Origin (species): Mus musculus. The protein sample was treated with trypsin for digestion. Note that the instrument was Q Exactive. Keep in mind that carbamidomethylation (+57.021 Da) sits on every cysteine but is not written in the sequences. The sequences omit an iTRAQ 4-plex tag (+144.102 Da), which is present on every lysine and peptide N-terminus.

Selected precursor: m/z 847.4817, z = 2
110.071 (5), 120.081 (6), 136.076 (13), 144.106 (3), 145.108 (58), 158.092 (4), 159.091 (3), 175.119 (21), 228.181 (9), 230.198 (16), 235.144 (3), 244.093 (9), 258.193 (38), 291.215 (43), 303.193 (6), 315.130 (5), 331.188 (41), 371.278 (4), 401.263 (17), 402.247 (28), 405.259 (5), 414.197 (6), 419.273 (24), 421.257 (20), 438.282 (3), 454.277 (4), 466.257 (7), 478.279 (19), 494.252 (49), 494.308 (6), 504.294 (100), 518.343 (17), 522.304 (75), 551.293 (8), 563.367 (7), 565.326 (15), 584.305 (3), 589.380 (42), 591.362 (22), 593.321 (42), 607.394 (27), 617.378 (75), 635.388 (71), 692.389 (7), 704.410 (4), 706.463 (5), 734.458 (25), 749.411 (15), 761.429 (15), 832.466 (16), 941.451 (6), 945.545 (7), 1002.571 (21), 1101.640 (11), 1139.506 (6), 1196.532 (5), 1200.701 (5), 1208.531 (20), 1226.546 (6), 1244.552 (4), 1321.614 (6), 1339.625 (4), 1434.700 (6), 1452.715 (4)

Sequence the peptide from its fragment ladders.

The precursor appears at m/z 847.4817 with charge 2+; its neutral mass is 1692.949 Da.

Series: y; read from: C-terminus; start: water plus a proton (19.018):
y1 291.215: +272.197 = K(+144.10)
y2 419.273: +128.058 = Q
y3 518.343: +99.070 = V
y4 589.380: +71.037 = A
y5 704.410: +115.030 = a mass that would fit D
y6 761.429: +57.019 = G
y7 832.466: +71.037 = A
y8 945.545: +113.079 = L/I
y9 1002.571: +57.026 = G
y10 1101.640: +99.069 = V
y11 1200.701: +99.061 = V
MH+ - last y ion: 493.26 = a gap that could be W + Y, after taking off the terminal +144.10

b-ion ladder, read starting at the N-terminus, from a single proton (1.007):
b1 331.188: +330.181 = W with the terminal +144.10
b2 494.252: +163.064 = Y
b3 593.321: +99.069 = V
b4 692.389: +99.068 = V
b5 749.411: +57.022 = G

Reading, N- to C-terminus: WYVVGLAG[gap 115.030]AVQK (unresolved stretches are given as masses). Each L may be isoleucine.

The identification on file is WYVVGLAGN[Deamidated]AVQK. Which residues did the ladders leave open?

N[Deamidated] accounts for the 115.030 gap (calc. 115.027).
Whole peptide: calculated 1692.944 Da, measured 1692.949.

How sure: 99%
Assigned peaks:
145.108: tag ion
494.252: b2
291.215: y1
589.380: y4
593.321: b3
331.188: b1
402.247: y2-NH3
419.273: y2
1002.571: y9
401.263: y2-H2O
518.343: y3
832.466: y7
749.411: b5
761.429: y6
565.326: a3
136.076: imm. Y
1101.640: y10
244.093: internal AGN[Deamidated]
692.389: b4
466.257: a2
945.545: y8
303.193: a1
414.197: internal N[Deamidated]AVQ
315.130: internal AGN[Deamidated]A
1200.701: y11
704.410: y5
159.091: imm. W